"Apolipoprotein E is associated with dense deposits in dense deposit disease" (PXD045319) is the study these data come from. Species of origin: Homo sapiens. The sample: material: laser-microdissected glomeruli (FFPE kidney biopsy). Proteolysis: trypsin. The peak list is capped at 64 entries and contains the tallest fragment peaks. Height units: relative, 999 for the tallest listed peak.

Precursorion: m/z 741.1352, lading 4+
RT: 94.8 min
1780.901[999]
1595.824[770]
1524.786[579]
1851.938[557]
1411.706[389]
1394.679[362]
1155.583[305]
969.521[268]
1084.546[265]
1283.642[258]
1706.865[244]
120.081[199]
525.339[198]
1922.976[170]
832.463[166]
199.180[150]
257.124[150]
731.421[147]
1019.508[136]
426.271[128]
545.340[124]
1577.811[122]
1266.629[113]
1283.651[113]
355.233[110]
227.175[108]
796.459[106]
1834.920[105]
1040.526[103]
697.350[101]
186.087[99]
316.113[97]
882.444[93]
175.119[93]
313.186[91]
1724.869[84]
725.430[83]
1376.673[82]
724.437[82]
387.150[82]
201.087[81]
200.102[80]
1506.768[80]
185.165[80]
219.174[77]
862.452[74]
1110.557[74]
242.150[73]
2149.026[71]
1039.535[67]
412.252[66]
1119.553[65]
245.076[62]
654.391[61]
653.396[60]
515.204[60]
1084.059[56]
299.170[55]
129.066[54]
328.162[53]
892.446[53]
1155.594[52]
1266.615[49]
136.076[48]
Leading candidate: ILQAVQAAEDAAGQALQQADHTWATVVR - high, 99%
PTMs: none
Formula: C128H205N39O42
Bonds covered: 22 of 27
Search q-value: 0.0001
Species: Homo sapiens
Measured neutral mass: 2960.512 Da
Order not shown by the fragments: A8-E9, A24-V27
Explained peaks:
1780.901[999] [y16]
1595.824[770] [y14]
1524.786[579] [y13]
1851.938[557] [y17]
1411.706[389] [y12]
1394.679[362] [y12-NH3]
1155.583[305] [unknown]
969.521[268] [y8]
1084.546[265] [y9]
1283.642[258] [unknown]
1706.865[244] [y15-NH3]
120.081[199] [unknown]
525.339[198] [b5]
1922.976[170] [y18]
832.463[166] [y7]
199.180[150] [a2]
257.124[150] [QQ internal]
731.421[147] [y6]
1019.508[136] [y19++]
426.271[128] [b4]
545.340[124] [y5]
1577.811[122] [y14-H2O]
1266.629[113] [y11-NH3]
1283.651[113] [y11]
355.233[110] [b3]
227.175[108] [b2]
796.459[106] [unknown]
1834.920[105] [y17-NH3]
1040.526[103] [unknown]
697.350[101] [y12-H2O++]
186.087[99] [GQ internal]
316.113[97] [AED internal]
882.444[93] [y16-NH3++]
175.119[93] [y1]
313.186[91] [LQA internal]
1724.869[84] [unknown]
725.430[83] [unknown]
1376.673[82] [unknown]
724.437[82] [b7]
387.150[82] [AAED internal]
201.087[81] [AE internal]
200.102[80] [QA internal]
1506.768[80] [y13-H2O]
185.165[80] [unknown]
219.174[77] [unknown]
862.452[74] [y15++]
1110.557[74] [unknown]
242.150[73] [LQ internal]
2149.026[71] [y20-H2O]
1039.535[67] [b10]
412.252[66] [LQAV internal]
1119.553[65] [y21++]
245.076[62] [ED internal]
654.391[61] [unknown]
653.396[60] [b6]
515.204[60] [unknown]
1084.059[56] [unknown]
299.170[55] [QAV internal]
129.066[54] [AG internal]
328.162[53] [QQA internal]
892.446[53] [unknown]
1155.594[52] [y10]
1266.615[49] [unknown]
136.076[48] [unknown]